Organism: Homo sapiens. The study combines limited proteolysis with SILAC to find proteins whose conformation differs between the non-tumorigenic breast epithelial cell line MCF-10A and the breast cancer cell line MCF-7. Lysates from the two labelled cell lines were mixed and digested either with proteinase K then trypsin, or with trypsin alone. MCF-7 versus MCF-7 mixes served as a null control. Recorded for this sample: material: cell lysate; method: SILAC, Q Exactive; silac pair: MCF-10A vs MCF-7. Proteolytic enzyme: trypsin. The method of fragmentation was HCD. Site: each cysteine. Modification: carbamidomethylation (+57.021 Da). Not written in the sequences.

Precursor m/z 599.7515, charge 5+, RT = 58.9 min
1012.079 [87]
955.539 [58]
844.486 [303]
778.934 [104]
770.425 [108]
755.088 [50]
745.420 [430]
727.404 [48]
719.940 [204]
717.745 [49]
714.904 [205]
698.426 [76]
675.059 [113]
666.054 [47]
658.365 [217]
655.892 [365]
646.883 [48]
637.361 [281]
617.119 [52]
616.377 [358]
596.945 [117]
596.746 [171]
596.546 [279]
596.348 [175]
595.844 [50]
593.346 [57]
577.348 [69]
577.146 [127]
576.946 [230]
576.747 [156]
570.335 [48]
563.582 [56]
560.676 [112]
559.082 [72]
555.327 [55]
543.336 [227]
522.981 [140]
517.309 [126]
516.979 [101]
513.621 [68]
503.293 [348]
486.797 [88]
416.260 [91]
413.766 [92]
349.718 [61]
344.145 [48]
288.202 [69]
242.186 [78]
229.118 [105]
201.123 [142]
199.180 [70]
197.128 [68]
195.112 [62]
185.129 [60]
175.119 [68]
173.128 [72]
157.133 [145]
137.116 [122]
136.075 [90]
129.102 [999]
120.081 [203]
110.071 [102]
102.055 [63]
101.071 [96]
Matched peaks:
- immonium Q, 101.071
- immonium E, 102.055
- y(1), 175.119
- a(2), 201.123
- b(2), 229.118
- internal LK, 242.186
- y(2), 288.202
- internal LDD, 344.145
- b(6) 2+, 349.718
- b(7) 2+, 413.766
- y(3), 416.260
- y(8) 2+, 486.797
- y(4), 503.293
- b(13) 3+, 522.981
- y(9) 2+, 543.336
- b(14) 3+, 560.676
- b(5), 570.335
- y(24) 5+, 576.747
- y(24) 5+ 13C, 576.946
- y(24) 5+ 13C2, 577.146
- y(24) 5+ 13C3, 577.348
- prec-NH3 5+, 596.348
- prec-NH3 5+ 13C, 596.546
- prec-NH3 5+ 13C2, 596.746
- prec-NH3 5+ 13C3, 596.945
- y(5), 616.377
- b(16) 3+, 637.361
- b(11)-H2O 2+, 646.883
- b(11) 2+, 655.892
- y(11) 2+, 658.365
- b(17) 3+, 675.059
- b(6), 698.426
- y(12) 2+, 714.904
- b(12) 2+, 719.940
- y(6)-H2O, 727.404
- y(6), 745.420
- y(13)-NH3 2+, 770.425
- y(13) 2+, 778.934
- y(7), 844.486
- b(16) 2+, 955.539
- b(17) 2+, 1012.079
Putative peptide: DLRGKKKEELLKQLDDLKVELSQLR
Match probability: 99%
Modifications: none | Precursor mass error: -0.9 ppm | Intensity explained: 69% | Bond coverage: 18 of 24 | Source protein: Large ribosomal subunit protein uL29 (RPL35, P42766) | Organism: Homo sapiens